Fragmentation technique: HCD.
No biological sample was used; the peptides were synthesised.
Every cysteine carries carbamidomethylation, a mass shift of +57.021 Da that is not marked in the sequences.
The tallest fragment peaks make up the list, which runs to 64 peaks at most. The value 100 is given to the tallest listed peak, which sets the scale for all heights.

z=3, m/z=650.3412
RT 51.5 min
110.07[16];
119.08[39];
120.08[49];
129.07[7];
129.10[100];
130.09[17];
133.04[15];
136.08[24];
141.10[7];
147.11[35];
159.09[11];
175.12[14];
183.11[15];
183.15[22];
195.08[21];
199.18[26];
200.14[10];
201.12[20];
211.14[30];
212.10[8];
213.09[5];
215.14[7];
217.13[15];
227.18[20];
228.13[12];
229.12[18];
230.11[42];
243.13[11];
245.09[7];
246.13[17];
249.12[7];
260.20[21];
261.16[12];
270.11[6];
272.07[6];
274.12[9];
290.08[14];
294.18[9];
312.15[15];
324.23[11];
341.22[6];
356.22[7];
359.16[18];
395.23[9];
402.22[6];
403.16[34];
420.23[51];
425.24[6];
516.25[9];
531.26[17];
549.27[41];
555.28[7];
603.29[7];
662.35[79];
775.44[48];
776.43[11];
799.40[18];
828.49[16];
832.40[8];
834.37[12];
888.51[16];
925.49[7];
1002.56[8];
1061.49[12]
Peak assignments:
y1+ +K: 147.11
y2+ +L: 260.20
y3+ +C: 420.23
y4+ +E: 549.27
y5+ +L: 662.35
y6+ +L: 775.44
y7+ +L: 888.51
y8+ +N: 1002.56
b2+ +TQ: 230.11
b3+ +E: 359.16
b7+: 834.37
b9+ +LN: 1061.49
b9++: 531.26
y1-H2O+: 129.10
y1-NH3+: 130.09
y3-H2O+: 402.22
b2-H2O+: 212.10
b2-NH3+: 213.09
internal LNL: 341.22
internal LLE: 356.22
internal LEC: 403.16
internal LLEC: 516.25
imm(C(cam)): 133.04
ID: TQEMKTDLNLLLECLK (99%)
Mods: only the fixed ones; Molecular formula: C83H145N21O28S2; Monoisotopic mass: 1948.0009 Da; Precursor mass error: +0.4 ppm; Share of listed intensity explained: 51%; Backbone bonds with an ion: 11 of 15; Order taken from the database: T1-Q2, M4-D7